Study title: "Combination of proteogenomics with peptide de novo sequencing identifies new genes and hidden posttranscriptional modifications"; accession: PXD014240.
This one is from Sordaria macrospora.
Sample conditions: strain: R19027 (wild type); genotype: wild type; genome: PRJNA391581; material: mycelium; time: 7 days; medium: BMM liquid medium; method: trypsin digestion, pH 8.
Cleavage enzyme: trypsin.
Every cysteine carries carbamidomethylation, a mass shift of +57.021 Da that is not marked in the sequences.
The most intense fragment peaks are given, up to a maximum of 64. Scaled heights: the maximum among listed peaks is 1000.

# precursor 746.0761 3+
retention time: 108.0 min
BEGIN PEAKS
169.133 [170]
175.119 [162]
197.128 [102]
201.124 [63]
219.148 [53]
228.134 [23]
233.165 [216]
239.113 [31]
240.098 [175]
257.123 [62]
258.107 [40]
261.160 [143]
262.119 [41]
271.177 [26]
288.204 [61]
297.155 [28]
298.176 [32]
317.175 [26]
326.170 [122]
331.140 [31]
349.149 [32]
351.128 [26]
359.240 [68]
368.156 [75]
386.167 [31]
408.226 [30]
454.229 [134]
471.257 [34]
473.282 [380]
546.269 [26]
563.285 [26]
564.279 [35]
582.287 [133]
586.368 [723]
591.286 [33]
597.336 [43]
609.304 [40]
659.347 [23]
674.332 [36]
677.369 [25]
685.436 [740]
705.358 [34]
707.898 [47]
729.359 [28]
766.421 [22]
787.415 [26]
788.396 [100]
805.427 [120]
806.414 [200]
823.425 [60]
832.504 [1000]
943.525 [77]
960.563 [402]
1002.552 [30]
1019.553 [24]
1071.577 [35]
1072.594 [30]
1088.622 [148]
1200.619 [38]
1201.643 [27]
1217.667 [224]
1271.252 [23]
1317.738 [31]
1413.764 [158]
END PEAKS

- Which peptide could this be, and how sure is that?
  LFFNSLTPVEQQFVINAIR (0.99)

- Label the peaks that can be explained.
  int PV-CO	169.13
y1	175.12
int PV	197.13
int SL	201.12
int IN	228.13
a2	233.17
int EQ-H2O	240.10
int QQ	257.12
int EQ	258.11
b2	261.16
int FN	262.12
y2-NH3	271.18
y2	288.20
int TPV	298.18
int PVE	326.17
int FNS-H2O	331.14
int FNS	349.15
y3	359.24
int EQQ-H2O	368.16
int EQQ	386.17
b3	408.23
int PVEQ	454.23
y4	473.28
int PVEQQ	582.29
y5	586.37
b5-H2O	591.29
b5	609.30
y6	685.44
b6-NH3	705.36
int PVEQQF	729.36
b7-H2O	805.43
b7-NH3	806.41
y7	832.50
y8	960.56
b9	1019.55
y9	1088.62
y10	1217.67

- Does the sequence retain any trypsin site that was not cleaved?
  It has none.